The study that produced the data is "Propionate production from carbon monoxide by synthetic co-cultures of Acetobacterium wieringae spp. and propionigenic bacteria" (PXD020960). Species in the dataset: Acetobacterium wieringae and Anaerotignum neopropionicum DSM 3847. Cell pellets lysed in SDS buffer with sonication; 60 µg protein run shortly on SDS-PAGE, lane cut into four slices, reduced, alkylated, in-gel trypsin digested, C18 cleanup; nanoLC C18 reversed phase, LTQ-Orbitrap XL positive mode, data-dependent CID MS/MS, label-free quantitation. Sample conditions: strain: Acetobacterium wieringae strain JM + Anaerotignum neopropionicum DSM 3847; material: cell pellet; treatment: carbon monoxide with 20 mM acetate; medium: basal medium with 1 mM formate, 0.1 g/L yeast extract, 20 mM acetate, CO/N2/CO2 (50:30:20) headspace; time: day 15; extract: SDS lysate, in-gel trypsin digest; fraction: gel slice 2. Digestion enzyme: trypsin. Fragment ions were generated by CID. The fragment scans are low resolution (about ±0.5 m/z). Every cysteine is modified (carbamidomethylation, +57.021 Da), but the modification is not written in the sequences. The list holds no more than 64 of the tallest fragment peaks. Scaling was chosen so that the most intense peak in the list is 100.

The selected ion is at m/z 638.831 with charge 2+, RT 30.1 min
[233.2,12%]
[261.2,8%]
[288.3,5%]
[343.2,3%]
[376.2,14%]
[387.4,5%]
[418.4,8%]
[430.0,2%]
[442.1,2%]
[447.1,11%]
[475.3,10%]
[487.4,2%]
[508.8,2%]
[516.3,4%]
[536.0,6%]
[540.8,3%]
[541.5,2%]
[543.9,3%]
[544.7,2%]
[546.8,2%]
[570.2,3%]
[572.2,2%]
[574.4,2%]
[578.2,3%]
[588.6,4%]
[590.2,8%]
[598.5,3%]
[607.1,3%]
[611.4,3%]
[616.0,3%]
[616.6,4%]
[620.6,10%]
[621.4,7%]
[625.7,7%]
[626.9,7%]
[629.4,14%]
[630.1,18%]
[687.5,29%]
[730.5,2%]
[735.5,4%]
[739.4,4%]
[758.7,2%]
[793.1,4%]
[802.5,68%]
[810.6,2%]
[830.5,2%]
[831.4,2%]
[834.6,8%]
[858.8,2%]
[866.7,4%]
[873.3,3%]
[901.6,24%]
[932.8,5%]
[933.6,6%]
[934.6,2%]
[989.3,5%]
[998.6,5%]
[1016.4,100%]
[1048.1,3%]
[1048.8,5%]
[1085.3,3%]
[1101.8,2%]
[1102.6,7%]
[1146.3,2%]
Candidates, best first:
- FIDVDGNEVIR: 99%
Mods: none | Formula: C56H89N15O19 | Monoisotopic mass: 1275.6459 Da | Matched intensity: 65% | Bond coverage: 8 of 10 | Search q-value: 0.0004
Fragment ions: 233.2: a(2), 261.2: b(2), 288.3: y(2), 376.2: b(3), 387.4: y(3), 475.3: b(4), 516.3: y(4), 572.2: b(5)-18, 590.2: b(5), 629.4: b(6)-18, 630.1: p-18(2+), 687.5: y(6), 802.5: y(7), 901.6: y(8), 998.6: y(9)-18, 1016.4: y(9), 1102.6: b(10)